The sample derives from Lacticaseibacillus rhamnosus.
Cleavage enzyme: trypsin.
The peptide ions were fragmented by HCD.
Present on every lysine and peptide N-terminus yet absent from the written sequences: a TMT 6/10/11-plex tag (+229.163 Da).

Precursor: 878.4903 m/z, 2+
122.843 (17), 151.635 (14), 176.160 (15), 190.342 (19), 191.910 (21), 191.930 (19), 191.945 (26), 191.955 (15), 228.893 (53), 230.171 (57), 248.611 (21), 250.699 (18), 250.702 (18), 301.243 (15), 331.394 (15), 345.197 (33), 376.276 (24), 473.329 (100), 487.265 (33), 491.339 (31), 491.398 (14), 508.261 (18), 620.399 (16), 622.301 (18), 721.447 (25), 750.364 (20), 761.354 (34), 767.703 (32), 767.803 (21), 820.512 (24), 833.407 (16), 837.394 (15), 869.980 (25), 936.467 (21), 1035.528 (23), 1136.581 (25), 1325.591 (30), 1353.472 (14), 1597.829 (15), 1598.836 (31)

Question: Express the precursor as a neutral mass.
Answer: 1754.966 Da, from (m/z − 1.00728) × 2.

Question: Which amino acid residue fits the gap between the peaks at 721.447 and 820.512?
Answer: The gap comes to 99.065. The residue that fits is valine (V), residue mass 99.068.

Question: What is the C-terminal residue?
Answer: Lysine, symbol K.

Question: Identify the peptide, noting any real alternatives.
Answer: DYNQSVVTFPK - 0.99

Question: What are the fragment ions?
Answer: 230.171 -> intact tag, 345.197 -> b1, 376.276 -> y1, 473.329 -> y2, 508.261 -> b2, 620.399 -> y3, 622.301 -> b3, 721.447 -> y4, 750.364 -> b4, 820.512 -> y5, 837.394 -> b5, 869.980 -> precursor-NH3^2+, 936.467 -> b6, 1035.528 -> b7, 1136.581 -> b8

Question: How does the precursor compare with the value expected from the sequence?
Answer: With a calculated m/z of 878.4877, the error comes to +2.9 ppm.